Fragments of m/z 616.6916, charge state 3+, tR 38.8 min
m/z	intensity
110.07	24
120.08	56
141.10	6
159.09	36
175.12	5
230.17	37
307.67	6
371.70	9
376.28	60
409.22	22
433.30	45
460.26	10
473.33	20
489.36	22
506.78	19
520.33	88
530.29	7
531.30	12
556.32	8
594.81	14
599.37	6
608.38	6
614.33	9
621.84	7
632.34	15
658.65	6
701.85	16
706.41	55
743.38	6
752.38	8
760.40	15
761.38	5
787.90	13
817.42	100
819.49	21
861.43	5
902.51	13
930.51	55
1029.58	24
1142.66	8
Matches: {"[TMT6plex]-TEATQGLVLWSGK[TMT6plex]": "99%"}
Calculated mass: 1847.0558 Da; Precursor error: -1.6 ppm; Share of listed intensity explained: 67%; Backbone bonds with an ion: 11 of 12; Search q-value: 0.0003; Measured neutral mass: 1847.053 Da; Stretches of unproven order: T1-E2
Marked peaks:
110.07	24	n/a
120.08	56	n/a
141.10	6	n/a
159.09	36	imm. W
175.12	5	n/a
230.17	37	intact tag
307.67	6	n/a
371.70	9	n/a
376.28	60	y1
409.22	22	n/a
433.30	45	y2
460.26	10	b2
473.33	20	n/a
489.36	22	n/a
506.78	19	n/a
520.33	88	y3
530.29	7	n/a
531.30	12	b3
556.32	8	n/a
594.81	14	n/a
599.37	6	n/a
608.38	6	n/a
614.33	9	b4-H2O
621.84	7	n/a
632.34	15	b4
658.65	6	n/a
701.85	16	n/a
706.41	55	y4
743.38	6	b5-NH3
752.38	8	n/a
760.40	15	b5
761.38	5	n/a
787.90	13	n/a
817.42	100	b6
819.49	21	y5
861.43	5	n/a
902.51	13	a7
930.51	55	b7
1029.58	24	b8
1142.66	8	b9

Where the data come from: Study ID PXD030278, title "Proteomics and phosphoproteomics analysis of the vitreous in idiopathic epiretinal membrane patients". The biological material was derived from Homo sapiens. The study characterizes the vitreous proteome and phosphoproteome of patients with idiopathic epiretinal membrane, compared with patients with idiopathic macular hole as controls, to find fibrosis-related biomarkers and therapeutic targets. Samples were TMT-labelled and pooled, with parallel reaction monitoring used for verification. Experimental condition: material: vitreous humor. Proteins were digested with trypsin. Instrument: Orbitrap Exploris 480, HCD.